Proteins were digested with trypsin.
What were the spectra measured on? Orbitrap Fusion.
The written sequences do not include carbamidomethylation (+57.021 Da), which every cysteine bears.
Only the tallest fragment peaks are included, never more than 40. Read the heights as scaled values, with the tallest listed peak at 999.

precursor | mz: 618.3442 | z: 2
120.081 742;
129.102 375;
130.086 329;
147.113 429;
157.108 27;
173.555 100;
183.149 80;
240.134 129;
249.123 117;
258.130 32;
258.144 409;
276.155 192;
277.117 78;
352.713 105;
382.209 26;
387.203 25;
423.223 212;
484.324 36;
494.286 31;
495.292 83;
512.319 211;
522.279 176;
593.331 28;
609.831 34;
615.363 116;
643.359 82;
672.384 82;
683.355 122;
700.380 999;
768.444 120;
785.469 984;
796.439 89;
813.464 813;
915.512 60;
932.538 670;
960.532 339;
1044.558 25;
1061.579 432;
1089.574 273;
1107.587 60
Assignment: RELLMGIFEK
Conf.: 0.99
Other possibilities: none
Modified residues: none
Elemental formula: C56H94N14O15S
Precursor mass error: -0.4 ppm
Intensity explained: 90%
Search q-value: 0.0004
Residues whose order the peaks leave open: R1-L4
Ion assignments:
120.08 Imm-F
129.10 y(1)-H2O
130.09 y(1)-NH3
147.11 y(1)
249.12 int. FE-CO
258.14 y(2)-H2O
276.16 y(2)
277.12 int. FE
382.21 b(3)-NH3
423.22 y(3)
484.32 a(4)
495.29 b(4)-NH3
512.32 b(4)
593.33 y(5)
609.83 prec-NH3++
615.36 a(5)
643.36 b(5)
672.38 a(6)
683.36 b(6)-NH3
700.38 b(6)
785.47 a(7)
796.44 b(7)-NH3
813.46 b(7)
932.54 a(8)
960.53 b(8)
1061.58 a(9)
1089.57 b(9)